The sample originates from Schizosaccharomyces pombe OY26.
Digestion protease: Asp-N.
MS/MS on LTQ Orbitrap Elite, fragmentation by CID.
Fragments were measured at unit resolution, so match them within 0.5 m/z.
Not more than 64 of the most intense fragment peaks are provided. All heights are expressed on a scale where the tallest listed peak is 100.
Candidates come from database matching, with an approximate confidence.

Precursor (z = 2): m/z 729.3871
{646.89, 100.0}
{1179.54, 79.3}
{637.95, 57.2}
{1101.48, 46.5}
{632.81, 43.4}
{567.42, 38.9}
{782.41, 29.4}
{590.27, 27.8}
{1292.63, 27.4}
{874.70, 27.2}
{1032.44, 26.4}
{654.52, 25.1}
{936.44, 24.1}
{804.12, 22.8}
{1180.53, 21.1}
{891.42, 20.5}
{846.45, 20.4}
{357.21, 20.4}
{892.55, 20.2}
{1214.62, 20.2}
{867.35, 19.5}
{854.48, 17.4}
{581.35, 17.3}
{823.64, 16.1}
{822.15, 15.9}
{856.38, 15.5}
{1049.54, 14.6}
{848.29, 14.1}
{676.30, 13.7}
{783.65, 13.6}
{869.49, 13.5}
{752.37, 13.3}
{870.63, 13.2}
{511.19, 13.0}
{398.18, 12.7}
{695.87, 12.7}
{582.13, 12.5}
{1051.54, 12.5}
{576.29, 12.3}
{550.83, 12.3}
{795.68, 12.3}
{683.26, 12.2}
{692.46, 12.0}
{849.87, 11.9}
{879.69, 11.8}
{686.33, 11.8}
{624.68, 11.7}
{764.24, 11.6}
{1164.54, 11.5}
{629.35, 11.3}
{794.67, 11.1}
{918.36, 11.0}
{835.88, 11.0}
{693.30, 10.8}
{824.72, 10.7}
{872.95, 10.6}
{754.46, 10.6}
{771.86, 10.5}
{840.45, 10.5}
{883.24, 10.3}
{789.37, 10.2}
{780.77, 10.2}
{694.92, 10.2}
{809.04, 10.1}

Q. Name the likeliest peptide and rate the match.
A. DKLPLSQSYFIF
Probability correct: 99%

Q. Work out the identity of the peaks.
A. 676.30 -> y5, 891.42 -> y7, 1101.48 -> y9, 1214.62 -> y10, 357.21 -> b3, 567.42 -> b5, 782.41 -> b7, 869.49 -> b8, 1032.44 -> b9, 1179.54 -> b10, 1292.63 -> b11, 646.89 -> b11 2+, 637.95 -> b11-H2O 2+, 754.46 -> a7, 1180.53 -> b10 M+1

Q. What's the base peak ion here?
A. That's b11 2+ at m/z 646.89, in other words the first 11 residues (DKLPLSQSYFI), charge 2+.

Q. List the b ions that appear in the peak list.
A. b3, b5, b7, b8, b9, b10 and b11.

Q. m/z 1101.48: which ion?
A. mz=1101.48; ion=y9; description=the last 9 residues (PLSQSYFIF), charge 1+

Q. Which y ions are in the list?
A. y5, y7, y9 and y10.